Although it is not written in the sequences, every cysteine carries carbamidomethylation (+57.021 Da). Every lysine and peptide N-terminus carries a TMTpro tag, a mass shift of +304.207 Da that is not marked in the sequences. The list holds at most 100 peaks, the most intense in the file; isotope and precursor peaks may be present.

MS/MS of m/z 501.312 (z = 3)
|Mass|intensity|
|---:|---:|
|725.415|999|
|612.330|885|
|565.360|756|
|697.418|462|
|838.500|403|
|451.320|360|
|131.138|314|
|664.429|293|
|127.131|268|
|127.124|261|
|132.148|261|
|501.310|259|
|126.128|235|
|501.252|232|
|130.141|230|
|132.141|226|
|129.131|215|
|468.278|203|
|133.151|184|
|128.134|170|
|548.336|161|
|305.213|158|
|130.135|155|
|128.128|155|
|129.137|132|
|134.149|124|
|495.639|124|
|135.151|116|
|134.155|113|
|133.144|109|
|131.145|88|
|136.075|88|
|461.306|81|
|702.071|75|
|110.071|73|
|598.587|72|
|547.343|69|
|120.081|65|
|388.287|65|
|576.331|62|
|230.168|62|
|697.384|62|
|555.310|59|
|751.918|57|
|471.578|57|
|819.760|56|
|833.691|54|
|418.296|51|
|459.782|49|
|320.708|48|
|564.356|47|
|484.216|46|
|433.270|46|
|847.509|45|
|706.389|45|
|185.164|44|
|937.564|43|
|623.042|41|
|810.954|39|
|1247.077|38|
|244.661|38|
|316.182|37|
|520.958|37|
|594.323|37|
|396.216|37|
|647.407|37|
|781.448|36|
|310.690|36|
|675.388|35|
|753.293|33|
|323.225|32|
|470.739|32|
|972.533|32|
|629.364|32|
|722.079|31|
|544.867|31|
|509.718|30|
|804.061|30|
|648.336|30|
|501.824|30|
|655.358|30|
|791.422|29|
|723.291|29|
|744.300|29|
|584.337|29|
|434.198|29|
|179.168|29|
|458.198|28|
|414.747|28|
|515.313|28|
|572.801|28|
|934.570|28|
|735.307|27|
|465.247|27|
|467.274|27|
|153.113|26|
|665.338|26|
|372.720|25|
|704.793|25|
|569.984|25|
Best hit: YSGLIVNK (high)
Modified residues: only the fixed ones
Molecular formula: C57[13C]14H118N12[15N]4O18
Calculated mass: 1500.9161 Da
From protein: Dipeptidyl peptidase 9 (DPP9, Q86TI2)
Neutral mass: 1500.914 Da
Order not fixed by the main ion series: none
Fragment annotation:
m/z 126.128: reporter
m/z 127.124: reporter
m/z 127.131: reporter
m/z 128.128: reporter
m/z 128.134: reporter
m/z 129.131: reporter
m/z 129.137: reporter
m/z 130.135: reporter
m/z 130.141: reporter
m/z 131.138: reporter
m/z 131.145: reporter
m/z 132.141: reporter
m/z 132.148: reporter
m/z 133.144: reporter
m/z 133.151: reporter
m/z 134.149: reporter
m/z 134.155: reporter
m/z 135.151: reporter
m/z 136.075: Imm-Y
m/z 305.213: tag ion
m/z 451.320: y1
m/z 468.278: b1
m/z 495.639: precursor-NH3 3+
m/z 501.310: precursor 3+
m/z 548.336: y2-NH3
m/z 555.310: b2
m/z 565.360: y2
m/z 584.337: a3
m/z 594.323: b3-H2O
m/z 612.330: b3
m/z 647.407: y3-NH3
m/z 664.429: y3
m/z 697.418: a4
m/z 725.415: b4
m/z 838.500: b5
m/z 937.564: b6

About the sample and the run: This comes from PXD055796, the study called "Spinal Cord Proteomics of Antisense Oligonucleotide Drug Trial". Taxonomy: Homo sapiens. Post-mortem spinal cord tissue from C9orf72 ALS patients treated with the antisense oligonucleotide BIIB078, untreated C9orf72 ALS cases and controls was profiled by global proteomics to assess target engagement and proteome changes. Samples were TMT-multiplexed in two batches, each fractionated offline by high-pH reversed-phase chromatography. The protease here was trypsin. These are HCD spectra acquired on Orbitrap Astral.